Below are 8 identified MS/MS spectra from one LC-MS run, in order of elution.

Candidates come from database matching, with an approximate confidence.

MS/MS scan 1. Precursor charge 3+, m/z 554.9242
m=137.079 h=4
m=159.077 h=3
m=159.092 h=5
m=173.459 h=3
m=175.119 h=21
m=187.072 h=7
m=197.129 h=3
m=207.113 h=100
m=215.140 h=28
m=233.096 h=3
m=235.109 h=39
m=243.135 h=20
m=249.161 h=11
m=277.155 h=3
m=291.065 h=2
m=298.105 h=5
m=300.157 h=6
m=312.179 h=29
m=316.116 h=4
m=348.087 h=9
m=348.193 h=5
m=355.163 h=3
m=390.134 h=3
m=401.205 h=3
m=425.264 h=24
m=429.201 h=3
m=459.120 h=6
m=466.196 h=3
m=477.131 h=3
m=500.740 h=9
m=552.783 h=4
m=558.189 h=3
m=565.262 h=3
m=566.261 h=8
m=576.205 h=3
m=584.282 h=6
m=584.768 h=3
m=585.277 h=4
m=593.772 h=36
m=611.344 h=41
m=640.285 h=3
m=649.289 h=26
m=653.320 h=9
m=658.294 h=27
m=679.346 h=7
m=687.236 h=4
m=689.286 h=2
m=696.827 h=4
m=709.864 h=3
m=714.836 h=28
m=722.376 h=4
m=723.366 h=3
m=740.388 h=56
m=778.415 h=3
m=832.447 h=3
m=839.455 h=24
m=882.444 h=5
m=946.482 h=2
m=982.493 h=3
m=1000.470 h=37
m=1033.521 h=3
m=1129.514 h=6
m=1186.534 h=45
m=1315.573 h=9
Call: AYLEGEC[+58.0055]VEWLHR - 90%
Annotation:
207.11 a2
740.39 y5
1186.53 y9
611.34 y4
235.11 b2
1000.47 y7
593.77 y9++
312.18 y2
215.14 int(LE-CO)
714.84 y11++
658.29 y10++
649.29 y10-H2O++
839.46 y6
425.26 y3
175.12 y1
243.14 int(LE)
249.16 int(YL-CO)
500.74 y7++
1315.57 y10
348.09 int(GEC[+58.0055])
187.07 int(EG)
300.16 int(LEG)
1129.51 y8
298.11 int(EGE-H2O)
159.09 immonium W
348.19 b3
585.28 y9-H2O++ 13C
316.12 int(EGE)
722.38 y5-H2O
277.16 int(YL)
429.20 int(LEGE)
565.26 y8++
584.77 y9-H2O++
723.37 y5-NH3
159.08 int(EG-CO)
477.13 int(EGEC[+58.0055])
390.13 int(EC[+58.0055]V)
291.07 int(EC[+58.0055])

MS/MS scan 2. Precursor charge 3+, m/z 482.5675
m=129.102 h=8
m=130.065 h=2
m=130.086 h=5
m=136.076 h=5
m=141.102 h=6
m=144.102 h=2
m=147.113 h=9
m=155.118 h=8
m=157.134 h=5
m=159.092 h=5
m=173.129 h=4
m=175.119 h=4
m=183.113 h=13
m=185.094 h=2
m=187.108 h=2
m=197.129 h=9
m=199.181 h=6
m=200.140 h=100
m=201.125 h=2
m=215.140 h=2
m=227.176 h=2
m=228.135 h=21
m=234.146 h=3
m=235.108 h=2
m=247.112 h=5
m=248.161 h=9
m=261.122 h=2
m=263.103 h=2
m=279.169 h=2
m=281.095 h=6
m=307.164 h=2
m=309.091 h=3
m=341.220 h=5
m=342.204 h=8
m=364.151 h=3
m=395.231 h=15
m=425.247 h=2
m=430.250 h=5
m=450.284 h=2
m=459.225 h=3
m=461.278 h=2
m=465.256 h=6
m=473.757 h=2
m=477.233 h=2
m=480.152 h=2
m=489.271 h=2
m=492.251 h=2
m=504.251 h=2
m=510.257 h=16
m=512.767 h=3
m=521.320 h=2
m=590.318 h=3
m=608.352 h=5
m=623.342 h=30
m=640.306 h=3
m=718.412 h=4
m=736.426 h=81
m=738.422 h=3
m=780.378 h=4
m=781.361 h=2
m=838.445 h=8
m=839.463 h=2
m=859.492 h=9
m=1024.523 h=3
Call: FC[+58.0055]IWTESAFRK - 90%
Annotation:
147.11 y1
838.45 y7
129.10 y1-H2O
281.10 a2
608.35 y5
130.09 y1-NH3
159.09 immonium W
512.77 y8++
309.09 b2
1024.52 y8
521.32 y4
450.28 y3
504.25 y8-NH3++

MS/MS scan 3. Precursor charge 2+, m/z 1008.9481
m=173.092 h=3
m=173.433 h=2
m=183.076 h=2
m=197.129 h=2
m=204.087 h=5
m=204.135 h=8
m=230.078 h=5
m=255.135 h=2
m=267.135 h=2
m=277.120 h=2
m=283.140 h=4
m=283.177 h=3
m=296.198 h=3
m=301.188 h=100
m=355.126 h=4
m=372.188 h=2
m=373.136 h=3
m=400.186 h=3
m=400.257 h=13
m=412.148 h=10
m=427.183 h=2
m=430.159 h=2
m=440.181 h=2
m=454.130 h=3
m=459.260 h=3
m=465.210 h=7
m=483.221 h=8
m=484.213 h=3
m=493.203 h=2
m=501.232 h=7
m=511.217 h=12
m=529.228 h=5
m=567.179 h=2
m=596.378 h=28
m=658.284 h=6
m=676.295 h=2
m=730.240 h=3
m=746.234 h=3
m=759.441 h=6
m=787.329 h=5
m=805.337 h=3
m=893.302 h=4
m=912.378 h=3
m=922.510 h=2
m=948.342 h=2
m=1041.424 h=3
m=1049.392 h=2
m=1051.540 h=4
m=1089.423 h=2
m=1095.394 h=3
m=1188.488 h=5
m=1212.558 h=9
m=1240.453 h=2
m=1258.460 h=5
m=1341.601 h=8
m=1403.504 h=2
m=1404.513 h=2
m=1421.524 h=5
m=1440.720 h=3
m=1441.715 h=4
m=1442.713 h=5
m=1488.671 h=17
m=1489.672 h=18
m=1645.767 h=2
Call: EAGDGVFEC[+58.0055]EYYPVVPGK - 90%
Annotation:
301.19 y3
596.38 y6
1489.67 y12 13C
1488.67 y12
400.26 y4
511.22 b6-H2O
412.15 b5-H2O
1212.56 y10
1341.60 y11
204.14 y2
501.23 a6
658.28 b7-H2O
759.44 y7
787.33 b8-H2O
529.23 b6
1421.52 b12
230.08 int(GDG)
1258.46 b11
355.13 b4-H2O
1051.54 y9
454.13 int(C[+58.0055]EY)
283.18 y3-H2O
296.20 int(PVV)
373.14 b4
459.26 int(YPVV)
173.09 a2
805.34 b8
1095.39 b10
430.16 b5
277.12 int(FE)
1240.45 b11-H2O
922.51 y8
1404.51 b12-H2O 13C
948.34 b9-H2O
567.18 int(FEC[+58.0055]E)
197.13 int(PV)
676.30 b7
183.08 b2-H2O
1403.50 b12-H2O

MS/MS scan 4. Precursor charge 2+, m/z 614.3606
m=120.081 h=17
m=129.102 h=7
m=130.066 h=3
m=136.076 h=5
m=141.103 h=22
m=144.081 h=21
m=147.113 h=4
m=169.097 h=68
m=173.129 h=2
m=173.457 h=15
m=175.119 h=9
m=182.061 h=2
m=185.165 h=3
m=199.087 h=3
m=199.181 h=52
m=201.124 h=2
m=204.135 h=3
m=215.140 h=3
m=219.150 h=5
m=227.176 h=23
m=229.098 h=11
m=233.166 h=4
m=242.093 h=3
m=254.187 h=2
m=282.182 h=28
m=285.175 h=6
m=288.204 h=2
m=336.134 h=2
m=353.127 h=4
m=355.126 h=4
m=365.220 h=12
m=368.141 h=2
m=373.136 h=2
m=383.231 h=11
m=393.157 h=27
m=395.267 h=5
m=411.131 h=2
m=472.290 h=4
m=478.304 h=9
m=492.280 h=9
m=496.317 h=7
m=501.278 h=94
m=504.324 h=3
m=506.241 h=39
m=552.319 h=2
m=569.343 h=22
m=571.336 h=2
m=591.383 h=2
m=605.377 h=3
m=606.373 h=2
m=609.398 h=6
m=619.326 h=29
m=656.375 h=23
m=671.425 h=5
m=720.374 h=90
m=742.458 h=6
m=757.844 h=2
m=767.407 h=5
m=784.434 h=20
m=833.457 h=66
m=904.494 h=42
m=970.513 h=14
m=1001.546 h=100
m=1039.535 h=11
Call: LLPAITILGC[+58.0055]R - 90%
Annotation:
1001.55 y9
501.28 y9++
720.37 y6
169.10 int(PA)
833.46 y7
199.18 a2
904.49 y8
506.24 y4
619.33 y5
282.18 int(LPA)
393.16 y3
227.18 b2
141.10 int(PA-CO)
383.23 int(PAIT)
175.12 y1
496.32 int(PAITI)
609.40 b6
395.27 b4
215.14 int(IT)
336.13 y2
591.38 b6-H2O

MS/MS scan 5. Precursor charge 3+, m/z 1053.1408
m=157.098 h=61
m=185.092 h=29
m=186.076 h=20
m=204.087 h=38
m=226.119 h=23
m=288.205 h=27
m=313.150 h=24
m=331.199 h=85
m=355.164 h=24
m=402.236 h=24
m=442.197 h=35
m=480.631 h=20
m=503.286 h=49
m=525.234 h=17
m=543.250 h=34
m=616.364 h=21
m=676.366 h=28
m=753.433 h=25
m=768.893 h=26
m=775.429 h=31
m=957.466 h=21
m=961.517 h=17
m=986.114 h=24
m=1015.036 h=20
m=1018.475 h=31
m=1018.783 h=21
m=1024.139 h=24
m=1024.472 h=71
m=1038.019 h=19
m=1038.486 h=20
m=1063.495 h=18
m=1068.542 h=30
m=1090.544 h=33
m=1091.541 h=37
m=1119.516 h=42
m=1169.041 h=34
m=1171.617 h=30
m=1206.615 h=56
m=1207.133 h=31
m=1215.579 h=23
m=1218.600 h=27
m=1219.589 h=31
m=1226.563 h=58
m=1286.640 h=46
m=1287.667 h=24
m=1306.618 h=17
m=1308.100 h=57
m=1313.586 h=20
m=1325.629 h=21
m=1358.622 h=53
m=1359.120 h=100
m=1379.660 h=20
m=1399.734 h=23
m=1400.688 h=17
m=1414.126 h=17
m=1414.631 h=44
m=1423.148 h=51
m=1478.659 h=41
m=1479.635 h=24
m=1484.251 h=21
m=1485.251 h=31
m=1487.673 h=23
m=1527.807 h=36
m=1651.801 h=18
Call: SPQETYDVYC[+58.0055]YVDHLDGDVFHITAPSK - 90%
Annotation:
1359.12 y23++ 13C
331.20 y3
1024.47 y26+++ 13C
157.10 a2
1226.56 y21++
1308.10 y22++
1358.62 y23++
1423.15 y24++
503.29 y5
1286.64 y12
1414.63 y24-NH3++
1119.52 y19++
1478.66 y25-NH3++
442.20 b4
1169.04 y20++
543.25 b5
1171.62 y11
185.09 b2
768.89 y14++
753.43 y7
313.15 b3
402.24 y4
1024.14 y26+++
355.16 int(PQE)
226.12 int(PQ)
1399.73 y13
616.36 y6
957.47 y17++
1651.80 y15
1414.13 b24++
525.23 b5-H2O

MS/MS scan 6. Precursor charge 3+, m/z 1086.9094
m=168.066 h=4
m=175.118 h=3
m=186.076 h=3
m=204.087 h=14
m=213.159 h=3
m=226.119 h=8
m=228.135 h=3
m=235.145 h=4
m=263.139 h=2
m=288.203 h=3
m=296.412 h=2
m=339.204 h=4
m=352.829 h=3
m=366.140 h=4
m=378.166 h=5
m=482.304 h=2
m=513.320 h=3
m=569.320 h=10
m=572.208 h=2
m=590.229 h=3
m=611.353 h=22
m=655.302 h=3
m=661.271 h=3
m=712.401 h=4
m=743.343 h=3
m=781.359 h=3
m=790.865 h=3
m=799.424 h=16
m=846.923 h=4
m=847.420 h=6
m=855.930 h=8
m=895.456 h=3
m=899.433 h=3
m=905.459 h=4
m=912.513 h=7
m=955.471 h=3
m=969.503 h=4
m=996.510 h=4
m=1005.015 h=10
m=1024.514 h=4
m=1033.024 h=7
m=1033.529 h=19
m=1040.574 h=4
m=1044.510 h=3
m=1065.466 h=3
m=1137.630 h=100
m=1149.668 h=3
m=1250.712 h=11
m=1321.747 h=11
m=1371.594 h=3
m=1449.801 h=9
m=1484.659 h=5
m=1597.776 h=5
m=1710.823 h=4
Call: C[+58.0055]AATNAAGTTQSHVLLLVQALPQISTPPEIR - 90%
Annotation:
1137.63 y10
611.35 y5
799.42 y7
1250.71 y11
1321.75 y12
569.32 y10++
1005.02 b20++
1449.80 y13
855.93 b17++
226.12 int(PQ)
912.51 y8
847.42 b17-NH3++
1597.78 b16
1484.66 b15
712.40 y6
1040.57 y9
996.51 b20-NH3++
846.92 b17-H2O++
339.20 int(LPQ)
905.46 b18++
1710.82 b17
969.50 b19++
1371.59 b14
590.23 b6
661.27 b7
228.14 int(VQ)
288.20 y2
213.16 int(VL)
175.12 y1
790.87 b16-NH3++
572.21 b6-H2O

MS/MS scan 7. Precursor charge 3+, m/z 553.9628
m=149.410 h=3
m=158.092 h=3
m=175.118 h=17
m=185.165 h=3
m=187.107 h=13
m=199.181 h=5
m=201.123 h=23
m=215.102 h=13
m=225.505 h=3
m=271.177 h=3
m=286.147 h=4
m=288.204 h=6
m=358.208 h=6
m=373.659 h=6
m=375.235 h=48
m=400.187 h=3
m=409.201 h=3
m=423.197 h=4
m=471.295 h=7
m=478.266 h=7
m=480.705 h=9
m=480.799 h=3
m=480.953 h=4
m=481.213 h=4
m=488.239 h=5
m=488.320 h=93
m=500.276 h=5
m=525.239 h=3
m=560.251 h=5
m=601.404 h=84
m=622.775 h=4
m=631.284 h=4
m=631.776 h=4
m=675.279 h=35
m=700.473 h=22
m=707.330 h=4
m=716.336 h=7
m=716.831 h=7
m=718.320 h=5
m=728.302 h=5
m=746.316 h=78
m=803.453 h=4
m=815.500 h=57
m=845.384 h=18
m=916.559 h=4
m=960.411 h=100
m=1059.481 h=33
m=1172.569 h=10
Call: ERLC[+58.0055]DAVDVLLSLR - 90%
Annotation:
960.41 b8
488.32 y4
601.40 y5
746.32 b6
815.50 y7
375.24 y3
675.28 b5
1059.48 b9
201.12 int(LS)
700.47 y6
845.38 b7
175.12 y1
187.11 int(VD-CO)
215.10 int(VD)
1172.57 b10
480.71 b8++
471.30 y4-NH3
288.20 y2
358.21 y3-NH3
373.66 b6++
560.25 b4
728.30 b6-H2O
718.32 a6
481.21 b8++ 13C
423.20 b7++
271.18 y2-NH3
158.09 y1-NH3

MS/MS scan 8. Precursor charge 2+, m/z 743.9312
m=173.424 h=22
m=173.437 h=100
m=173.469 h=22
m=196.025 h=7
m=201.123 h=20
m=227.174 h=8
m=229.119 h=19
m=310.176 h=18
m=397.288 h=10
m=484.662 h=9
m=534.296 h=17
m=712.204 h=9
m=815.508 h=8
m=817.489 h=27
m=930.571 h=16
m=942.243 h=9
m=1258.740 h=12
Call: DIASGLIGLLLIC[+58.0055]K - 90%
Annotation:
817.49 y7
201.12 a2
229.12 b2
534.30 y4
930.57 y8
1258.74 y12
397.29 int(LIGL)

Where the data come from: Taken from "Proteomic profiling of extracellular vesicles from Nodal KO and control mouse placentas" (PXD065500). The biological source of the sample is Mus musculus. Extracellular vesicles were isolated from embryonic day 10.5 placentas of control mice and mice with a uterine-specific Nodal knockout. Proteomes of the vesicles were compared to see whether they reflect impaired placentation and midgestational pregnancy complications. Recorded for this sample: material: placental extracellular vesicles; time: embryonic day 10.5; extract: size exclusion chromatography EVs, gel band. Enzyme used for proteolysis: trypsin. Run on Orbitrap Fusion.